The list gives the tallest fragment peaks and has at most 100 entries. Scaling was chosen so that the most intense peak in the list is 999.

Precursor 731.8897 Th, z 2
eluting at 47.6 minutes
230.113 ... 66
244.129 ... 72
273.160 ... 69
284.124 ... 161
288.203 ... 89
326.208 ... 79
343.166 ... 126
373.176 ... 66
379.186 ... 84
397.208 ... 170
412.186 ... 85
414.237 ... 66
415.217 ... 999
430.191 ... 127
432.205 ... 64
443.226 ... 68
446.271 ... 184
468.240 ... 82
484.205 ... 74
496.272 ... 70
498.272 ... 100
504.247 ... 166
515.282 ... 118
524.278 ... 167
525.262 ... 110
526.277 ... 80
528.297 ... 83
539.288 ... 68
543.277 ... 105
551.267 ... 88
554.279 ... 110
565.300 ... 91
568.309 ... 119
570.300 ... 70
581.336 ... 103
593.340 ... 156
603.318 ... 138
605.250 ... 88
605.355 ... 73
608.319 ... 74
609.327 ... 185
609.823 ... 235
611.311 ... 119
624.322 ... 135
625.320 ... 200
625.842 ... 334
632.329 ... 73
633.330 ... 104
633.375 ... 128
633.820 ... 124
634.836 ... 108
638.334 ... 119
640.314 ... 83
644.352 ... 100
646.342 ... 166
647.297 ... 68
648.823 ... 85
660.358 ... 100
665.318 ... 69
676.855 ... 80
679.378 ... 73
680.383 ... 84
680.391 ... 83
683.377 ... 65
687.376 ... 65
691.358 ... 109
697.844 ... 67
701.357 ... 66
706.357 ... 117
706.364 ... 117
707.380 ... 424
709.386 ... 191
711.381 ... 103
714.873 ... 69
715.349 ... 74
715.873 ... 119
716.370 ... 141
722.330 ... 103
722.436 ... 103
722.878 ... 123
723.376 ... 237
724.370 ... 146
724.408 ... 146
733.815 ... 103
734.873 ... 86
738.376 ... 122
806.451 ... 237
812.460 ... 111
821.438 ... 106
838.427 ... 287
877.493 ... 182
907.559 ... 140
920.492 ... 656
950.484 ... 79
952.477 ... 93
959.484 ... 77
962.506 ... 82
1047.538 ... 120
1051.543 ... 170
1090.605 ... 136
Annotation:
288.203,y2 +IR
446.271,y4 +TG
593.340,y5 +F
707.380,y6 +N
806.451,y7 +V
920.492,y8 +N
1090.605,y10 +GI
603.318,y11^2 +D
373.176,b4
430.191,b5 +G
543.277,b6 +I
412.186,b5-18
525.262,b6-18
738.376,b8-18
515.282,a6
722.878,p-18^2
723.376,p-17^2
Sequence: GSLDGINVNFTGIR [99%]
Molecular formula: C63H103N19O21 | Calculated monoisotopic mass: 1461.7576 Da | Explained intensity: 24% | Bond coverage: 9 of 13 | Precursor neutral mass: 1461.765 Da | Residues whose order the peaks leave open: G1-L3, T11-G12, I13-R14

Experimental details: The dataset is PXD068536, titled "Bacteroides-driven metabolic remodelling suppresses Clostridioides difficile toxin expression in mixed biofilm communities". Organism(s): Phocaeicola dorei CL02T00C15. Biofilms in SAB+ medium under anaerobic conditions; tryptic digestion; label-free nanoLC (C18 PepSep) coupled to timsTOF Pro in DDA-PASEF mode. Sample conditions: strain: CL02T00C15; medium: SAB+ broth. The protease here was trypsin. Source instrument: timsTOF Pro.